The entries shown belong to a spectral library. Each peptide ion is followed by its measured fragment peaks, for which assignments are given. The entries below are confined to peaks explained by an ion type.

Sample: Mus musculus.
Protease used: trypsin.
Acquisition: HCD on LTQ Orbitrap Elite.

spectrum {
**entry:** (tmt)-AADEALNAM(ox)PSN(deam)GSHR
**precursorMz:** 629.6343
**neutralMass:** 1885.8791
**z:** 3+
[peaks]
• x=110.071 y=7 = imm H
• x=175.119 y=25 = y1
• x=228.133 y=7 = int(LN)
• x=230.170 y=21 = whole tag
• x=439.204 y=9 = y4-NH3
• x=456.230 y=50 = y4
• x=487.271 y=29 = b3
• x=571.261 y=23 = y5
• x=588.323 y=7 = a4
• x=616.312 y=70 = b4
• x=658.291 y=18 = y6
• x=659.360 y=8 = a5
• x=687.353 y=100 = b5
• x=755.344 y=68 = y7
• x=800.438 y=31 = b6
• x=914.481 y=19 = b7
}
ID confidence: 99%